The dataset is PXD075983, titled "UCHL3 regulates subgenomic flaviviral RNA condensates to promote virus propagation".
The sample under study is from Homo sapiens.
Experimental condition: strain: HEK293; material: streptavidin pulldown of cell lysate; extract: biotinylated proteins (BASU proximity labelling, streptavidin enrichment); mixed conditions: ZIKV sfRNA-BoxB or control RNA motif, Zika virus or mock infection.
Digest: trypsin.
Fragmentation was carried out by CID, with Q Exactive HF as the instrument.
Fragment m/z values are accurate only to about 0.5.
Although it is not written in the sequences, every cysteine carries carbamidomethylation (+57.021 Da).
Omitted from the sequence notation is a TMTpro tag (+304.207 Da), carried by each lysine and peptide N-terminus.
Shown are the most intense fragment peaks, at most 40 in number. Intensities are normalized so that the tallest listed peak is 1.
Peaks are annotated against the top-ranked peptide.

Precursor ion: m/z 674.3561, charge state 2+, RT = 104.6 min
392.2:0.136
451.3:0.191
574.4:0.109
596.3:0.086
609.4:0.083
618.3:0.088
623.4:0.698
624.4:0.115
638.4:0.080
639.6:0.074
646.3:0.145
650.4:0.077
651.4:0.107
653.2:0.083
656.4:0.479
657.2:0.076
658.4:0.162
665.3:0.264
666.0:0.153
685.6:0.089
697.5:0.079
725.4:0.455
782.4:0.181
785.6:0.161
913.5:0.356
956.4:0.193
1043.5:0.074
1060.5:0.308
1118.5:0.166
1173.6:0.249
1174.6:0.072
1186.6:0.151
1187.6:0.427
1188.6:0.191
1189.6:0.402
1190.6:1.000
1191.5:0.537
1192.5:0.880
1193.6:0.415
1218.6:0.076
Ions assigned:
392.2  b1
596.3  b3
623.4  y5
624.4  y5 isotope
665.3  parent-H2O++
697.5  a4
725.4  b4
782.4  b5
913.5  b6
956.4  y8
1043.5  b7-NH3
1060.5  b7
1173.6  b8
1174.6  b8 isotope
Top hit: SGFEGMFIR
How sure: very strong, 99%
Monoisotopic mass: 1346.6977 Da | Protein: E3 SUMO-protein ligase RanBP2 (RANBP2, P49792) | Taxon: Homo sapiens